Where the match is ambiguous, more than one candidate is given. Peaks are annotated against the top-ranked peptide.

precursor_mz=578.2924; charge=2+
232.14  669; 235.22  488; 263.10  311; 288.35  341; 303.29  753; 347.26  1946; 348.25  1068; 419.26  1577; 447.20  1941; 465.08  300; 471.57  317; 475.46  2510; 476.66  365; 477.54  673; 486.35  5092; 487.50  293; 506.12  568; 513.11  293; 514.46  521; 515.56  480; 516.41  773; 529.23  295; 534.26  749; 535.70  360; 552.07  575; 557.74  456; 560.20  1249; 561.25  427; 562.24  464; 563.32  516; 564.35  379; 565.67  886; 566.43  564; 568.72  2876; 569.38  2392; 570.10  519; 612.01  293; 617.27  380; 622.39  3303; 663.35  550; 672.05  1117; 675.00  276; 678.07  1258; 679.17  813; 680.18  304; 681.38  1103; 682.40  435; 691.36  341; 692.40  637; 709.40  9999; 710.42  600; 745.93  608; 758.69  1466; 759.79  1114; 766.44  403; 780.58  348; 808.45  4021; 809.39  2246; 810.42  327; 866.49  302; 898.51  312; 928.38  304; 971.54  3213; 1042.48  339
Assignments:
* 232.14 = y2 +GR
* 347.26 = y3 +N[Deamidated]
* 475.46 = y4 +Q
* 622.39 = y5 +F
* 709.40 = y6 +S
* 808.45 = y7 +V
* 971.54 = y8 +Y
* 486.35 = y8^2
* 1042.48 = y9 +A
* 348.25 = b3 +IAY
* 447.20 = b4 +V
* 534.26 = b5 +S
* 681.38 = b6 +F
* 691.36 = y6-H2O
* 692.40 = y6-NH3
* 516.41 = b5-H2O
* 663.35 = b6-H2O
* 419.26 = a4
* 569.38 = precursor-H2O^2
* 476.66 = y4 13C
* 682.40 = b6 13C
* 710.42 = y6 13C
Proposed sequence: IAYVSFQN[Deamidated]GR
Assignment confidence: 0.98
Modifications: deamidation on N8
Calculated mass: 1154.5720 Da
Error: -1.5 ppm
Bond coverage: 8 of 9
Precursor neutral mass: 1154.570 Da
Residues whose order the peaks leave open: G9-R10

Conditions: Species in the dataset: Bathymodiolus thermophilus and Bathymodiolus azoricus. Experimental condition: material: gill tissue. Proteins were digested with trypsin. Fragment masses are of low resolution, good to about 0.5 m/z.